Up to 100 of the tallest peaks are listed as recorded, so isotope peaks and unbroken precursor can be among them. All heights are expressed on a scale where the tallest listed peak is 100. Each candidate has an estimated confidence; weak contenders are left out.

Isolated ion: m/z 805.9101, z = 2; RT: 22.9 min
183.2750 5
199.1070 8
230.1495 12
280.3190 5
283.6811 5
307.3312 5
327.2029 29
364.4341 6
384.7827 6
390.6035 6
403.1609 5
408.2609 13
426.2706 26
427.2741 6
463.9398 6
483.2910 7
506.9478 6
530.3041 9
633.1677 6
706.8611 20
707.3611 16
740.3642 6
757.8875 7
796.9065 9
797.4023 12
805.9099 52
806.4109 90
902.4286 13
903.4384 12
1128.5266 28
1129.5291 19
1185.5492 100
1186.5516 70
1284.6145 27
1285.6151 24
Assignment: PTKVGPEGGEEVQGAR
Conf.: probable
Alternative assignments: none in contention
Modifications: none | Formula: C67H111N21O25 | Monoisotopic mass: 1609.8060 Da | Intensity explained: 89% | Backbone bonds with an ion: 6 of 15 | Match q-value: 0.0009 | Taxon: Chaetomium thermophilum
Assigned peaks: 199.1070 b2; 230.1495 TK internal; 327.2029 b3; 408.2609 b4-H2O; 426.2706 b4; 427.2741 b4 isotope; 483.2910 b5; 530.3041 y5; 706.8611 y14++; 707.3611 y14++ isotope; 796.9065 prec-H2O++; 797.4023 prec-NH3++; 805.9099 prec++; 806.4109 prec++ isotope; 902.4286 y9; 903.4384 y9 isotope; 1128.5266 y11; 1129.5291 y11 isotope; 1185.5492 y12; 1186.5516 y12 isotope; 1284.6145 y13; 1285.6151 y13 isotope

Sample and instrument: The biological material was derived from Thermochaetoides thermophila. Conditions of this sample: material: purified mitochondrial complex I. Proteins were digested with trypsin. Tandem mass spectra were obtained on Orbitrap Fusion Lumos by means of HCD fragmentation.